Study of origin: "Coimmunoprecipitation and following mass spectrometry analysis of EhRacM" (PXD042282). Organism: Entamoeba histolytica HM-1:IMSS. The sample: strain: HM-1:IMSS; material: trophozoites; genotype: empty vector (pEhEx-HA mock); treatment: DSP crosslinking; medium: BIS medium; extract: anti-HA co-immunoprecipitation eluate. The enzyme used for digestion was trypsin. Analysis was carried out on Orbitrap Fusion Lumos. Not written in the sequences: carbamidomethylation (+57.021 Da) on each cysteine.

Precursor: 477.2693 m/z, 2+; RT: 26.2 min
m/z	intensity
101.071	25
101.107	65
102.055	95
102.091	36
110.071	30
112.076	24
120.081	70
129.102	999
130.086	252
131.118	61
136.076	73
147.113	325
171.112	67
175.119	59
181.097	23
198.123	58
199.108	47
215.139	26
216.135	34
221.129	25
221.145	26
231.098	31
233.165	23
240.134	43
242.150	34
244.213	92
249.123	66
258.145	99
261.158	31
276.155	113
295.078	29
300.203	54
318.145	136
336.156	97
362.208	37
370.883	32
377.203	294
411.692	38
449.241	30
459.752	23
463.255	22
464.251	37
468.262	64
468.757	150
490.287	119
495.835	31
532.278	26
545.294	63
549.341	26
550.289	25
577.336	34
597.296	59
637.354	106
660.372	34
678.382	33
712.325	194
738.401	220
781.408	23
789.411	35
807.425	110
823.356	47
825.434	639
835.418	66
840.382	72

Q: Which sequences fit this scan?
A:
* KSTFITEK (0.99)

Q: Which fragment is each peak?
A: 101.107 a1, 102.055 imm. E, 120.081 imm. F, 129.102 y1-H2O, 130.086 y1-NH3, 147.113 y1, 198.123 b2-H2O, 199.108 b2-NH3, 215.139 IT internal, 216.135 b2, 221.129 TF-CO internal, 231.098 TE internal, 233.165 FI-CO internal, 249.123 TF internal, 258.145 y2-H2O, 261.158 FI internal, 276.155 y2, 318.145 STF-H2O internal, 336.156 STF internal, 362.208 TFI internal, 377.203 y3, 449.241 STFI internal, 463.255 TFIT internal, 464.251 b4, 468.262 prec-H2O^2, 468.757 prec-NH3^2, 490.287 y4, 549.341 a5, 577.336 b5, 637.354 y5, 660.372 b6-H2O, 678.382 b6, 738.401 y6, 789.411 b7-H2O, 807.425 b7, 825.434 y7

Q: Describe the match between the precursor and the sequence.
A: That is an error of +1.2 ppm, since the calculated m/z is 477.2687.

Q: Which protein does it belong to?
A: Ribosomal protein L19 (EHI_110340, C4LU86), residues 162 to 169; number of other genes with the same peptide: 1.